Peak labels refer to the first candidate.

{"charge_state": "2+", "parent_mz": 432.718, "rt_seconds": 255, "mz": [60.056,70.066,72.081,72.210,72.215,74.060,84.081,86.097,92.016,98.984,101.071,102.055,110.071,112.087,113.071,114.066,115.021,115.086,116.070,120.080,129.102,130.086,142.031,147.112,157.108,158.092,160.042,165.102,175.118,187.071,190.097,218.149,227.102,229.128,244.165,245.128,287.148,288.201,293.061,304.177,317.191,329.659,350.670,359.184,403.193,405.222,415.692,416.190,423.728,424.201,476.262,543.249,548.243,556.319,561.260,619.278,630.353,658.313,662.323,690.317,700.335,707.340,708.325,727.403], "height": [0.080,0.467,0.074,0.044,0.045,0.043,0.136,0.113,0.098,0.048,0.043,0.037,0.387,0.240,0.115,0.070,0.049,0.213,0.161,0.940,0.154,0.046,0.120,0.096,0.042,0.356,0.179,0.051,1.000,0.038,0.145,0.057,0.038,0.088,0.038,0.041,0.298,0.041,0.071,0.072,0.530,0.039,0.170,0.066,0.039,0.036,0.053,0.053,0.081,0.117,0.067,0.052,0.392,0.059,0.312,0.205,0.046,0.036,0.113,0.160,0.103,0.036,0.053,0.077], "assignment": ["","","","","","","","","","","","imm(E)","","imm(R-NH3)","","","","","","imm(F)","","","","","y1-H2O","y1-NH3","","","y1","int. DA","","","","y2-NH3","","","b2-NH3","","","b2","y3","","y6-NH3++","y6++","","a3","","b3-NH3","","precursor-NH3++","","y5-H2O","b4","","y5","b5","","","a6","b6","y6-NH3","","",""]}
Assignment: FREDAAR, probability 98%
Modified residues: none; Molecular formula: C36H57N13O12; Cleavages seen: 5 of 6; Protein match: Translation initiation factor IF-2 (infB, A0A0K2GJQ7); Measured neutral mass: 863.421 Da

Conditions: The sample is from Nitrospira moscoviensis. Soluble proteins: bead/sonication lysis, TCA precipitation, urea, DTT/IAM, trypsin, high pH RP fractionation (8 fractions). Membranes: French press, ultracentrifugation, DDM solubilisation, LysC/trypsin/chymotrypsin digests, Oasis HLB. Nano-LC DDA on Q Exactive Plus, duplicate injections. Experimental condition: run type: fraction series; strain: M-1; genome: NZ_CP011801.1; material: cells; medium: NOB mineral salts medium with nitrite; setting: membrane bioreactor, steady state; extract: soluble protein fraction, high pH reversed-phase fractionated; fraction: high pH fraction 1. Proteins were cut into peptides with trypsin.